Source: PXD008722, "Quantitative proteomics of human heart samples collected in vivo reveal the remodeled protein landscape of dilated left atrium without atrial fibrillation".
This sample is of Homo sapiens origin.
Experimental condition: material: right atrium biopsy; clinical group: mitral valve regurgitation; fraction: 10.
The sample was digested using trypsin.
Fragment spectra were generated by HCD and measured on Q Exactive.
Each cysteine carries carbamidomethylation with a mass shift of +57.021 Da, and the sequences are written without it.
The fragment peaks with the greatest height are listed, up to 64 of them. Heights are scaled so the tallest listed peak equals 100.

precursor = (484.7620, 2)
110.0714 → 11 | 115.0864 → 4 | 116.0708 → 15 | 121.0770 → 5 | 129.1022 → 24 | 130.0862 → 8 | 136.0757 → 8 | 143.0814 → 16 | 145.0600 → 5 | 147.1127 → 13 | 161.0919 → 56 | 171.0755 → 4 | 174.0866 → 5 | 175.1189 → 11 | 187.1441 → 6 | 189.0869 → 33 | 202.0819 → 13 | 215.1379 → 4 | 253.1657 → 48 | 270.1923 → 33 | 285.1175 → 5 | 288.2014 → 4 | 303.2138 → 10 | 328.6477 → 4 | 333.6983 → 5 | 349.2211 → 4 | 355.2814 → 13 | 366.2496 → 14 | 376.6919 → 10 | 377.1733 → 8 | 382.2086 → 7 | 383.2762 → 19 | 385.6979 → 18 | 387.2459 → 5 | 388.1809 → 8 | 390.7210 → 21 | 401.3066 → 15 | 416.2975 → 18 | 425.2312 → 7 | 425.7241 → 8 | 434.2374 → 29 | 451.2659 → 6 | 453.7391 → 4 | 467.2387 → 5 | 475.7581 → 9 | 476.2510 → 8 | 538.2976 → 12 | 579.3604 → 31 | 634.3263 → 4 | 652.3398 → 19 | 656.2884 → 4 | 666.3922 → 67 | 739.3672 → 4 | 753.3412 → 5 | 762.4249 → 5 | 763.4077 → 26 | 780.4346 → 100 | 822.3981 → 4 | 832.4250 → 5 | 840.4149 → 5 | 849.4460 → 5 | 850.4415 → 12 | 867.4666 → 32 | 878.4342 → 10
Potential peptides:
1. TSNSYLRK	99%
Calculated mass: 967.5087 Da | Error: +0.8 ppm | Intensity explained: 64% | Bond coverage: 7 of 7 | Protein: AP-1 complex subunit gamma-1 (AP1G1, O43747) | Protein positions: 148-155 | Protein's organism: Homo sapiens | Stretches of unproven order: none
Fragment annotation:
129.1022	y1-18
130.0862	y1-17
136.0757	imm Y
147.1127	y1
161.0919	a2
171.0755	b2-18
174.0866	internal SN-28
189.0869	b2
202.0819	internal SN
270.1923	internal LR
285.1175	b3-18
303.2138	y2
333.6983	y5^2+
382.2086	y6-17^2+
390.7210	y6^2+
416.2975	y3
425.2312	y7-18^2+
425.7241	y7-17^2+
434.2374	y7^2+
475.7581	prec-18^2+
476.2510	prec-17^2+
579.3604	y4
666.3922	y5
762.4249	y6-18
763.4077	y6-17
780.4346	y6
850.4415	y7-17
867.4666	y7